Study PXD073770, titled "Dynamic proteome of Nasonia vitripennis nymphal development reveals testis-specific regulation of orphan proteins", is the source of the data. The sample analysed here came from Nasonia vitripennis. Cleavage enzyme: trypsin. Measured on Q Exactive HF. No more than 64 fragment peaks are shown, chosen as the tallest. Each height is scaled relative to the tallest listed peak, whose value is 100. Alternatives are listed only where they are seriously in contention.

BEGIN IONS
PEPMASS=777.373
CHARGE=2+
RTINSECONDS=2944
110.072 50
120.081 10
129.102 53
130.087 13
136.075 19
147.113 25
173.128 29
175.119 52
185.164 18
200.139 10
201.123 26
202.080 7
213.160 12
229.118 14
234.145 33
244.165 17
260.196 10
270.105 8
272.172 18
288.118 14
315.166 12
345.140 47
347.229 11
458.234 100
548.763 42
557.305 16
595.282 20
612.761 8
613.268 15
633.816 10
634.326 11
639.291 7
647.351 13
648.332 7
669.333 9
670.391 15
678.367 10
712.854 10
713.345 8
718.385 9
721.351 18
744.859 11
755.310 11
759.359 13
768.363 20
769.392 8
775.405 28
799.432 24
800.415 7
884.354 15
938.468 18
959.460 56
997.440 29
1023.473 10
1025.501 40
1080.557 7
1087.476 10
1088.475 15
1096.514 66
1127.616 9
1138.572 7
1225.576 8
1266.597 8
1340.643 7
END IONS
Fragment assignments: 175.12 [y1] | 458.23 [y4] | 557.31 [y5] | 670.39 [y6] | 799.43 [y7] | 959.46 [y8] | 633.82 [y11 2+] | 669.33 [y12 2+] | 712.85 [y13 2+] | 288.12 [b3] | 345.14 [b4] | 595.28 [b6] | 755.31 [b7] | 884.35 [b8] | 997.44 [b9] | 1096.51 [b10] | 548.76 [b10 2+] | 270.11 [b3-H2O] | 768.36 [prec-H2O 2+] | 185.16 [LV-CO internal] | 213.16 [LV internal] | 110.07 [imm(H)]
ID: [Acetyl]-SSAGLHC[Carbamidomethyl]ELVPADR
Posterior probability: 0.99
Modifications: acetylation on the N-terminus and carbamidomethylation on C7
Molecular formula: C64H104N20O23S
Monoisotopic mass: 1552.7304 Da
Explained intensity: 51%
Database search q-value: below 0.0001
Source protein: aralkylamine N-acetyltransferase (100117960, A0A7M7GCH0)
Species: Nasonia vitripennis
Order taken from the database: L5-H6, P11-D13